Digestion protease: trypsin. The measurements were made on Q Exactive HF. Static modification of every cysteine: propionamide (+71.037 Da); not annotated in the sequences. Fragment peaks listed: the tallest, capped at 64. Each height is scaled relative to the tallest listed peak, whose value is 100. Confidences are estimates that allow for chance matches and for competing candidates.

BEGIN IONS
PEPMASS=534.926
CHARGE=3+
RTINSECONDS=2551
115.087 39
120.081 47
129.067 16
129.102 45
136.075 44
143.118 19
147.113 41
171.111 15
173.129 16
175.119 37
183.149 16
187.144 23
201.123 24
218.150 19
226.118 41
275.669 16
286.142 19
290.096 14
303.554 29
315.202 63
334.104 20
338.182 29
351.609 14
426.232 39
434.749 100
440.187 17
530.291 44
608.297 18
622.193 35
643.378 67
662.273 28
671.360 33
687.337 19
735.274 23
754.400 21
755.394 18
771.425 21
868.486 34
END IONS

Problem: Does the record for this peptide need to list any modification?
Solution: Yes: oxidation on M1.

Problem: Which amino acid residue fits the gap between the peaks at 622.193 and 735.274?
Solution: The difference is 113.081, which corresponds to leucine or isoleucine (L/I), residue mass 113.084.

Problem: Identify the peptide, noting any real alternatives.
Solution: M(ox)ADCGGLPQISQPAK (almost certain, 99%)

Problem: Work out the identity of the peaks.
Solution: 147.113 y1, 218.150 y2, 315.202 y3, 530.291 y5, 643.378 y6, 771.425 y7, 868.486 y8, 434.749 y8^2, 334.104 b3, 622.193 b6, 735.274 b7, 129.102 y1-18, 201.123 y2-17, 426.232 y4-17, 754.400 y7-17, 143.118 GL-28 internal, 171.111 GL internal, 226.118 PQ internal

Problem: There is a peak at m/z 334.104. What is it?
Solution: Identity of m/z 334.104: b3 - the first 3 residues (MAD), charge 1+.

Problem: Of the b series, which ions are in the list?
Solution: b3, b6 and b7.

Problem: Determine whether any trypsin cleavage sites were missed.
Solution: None present.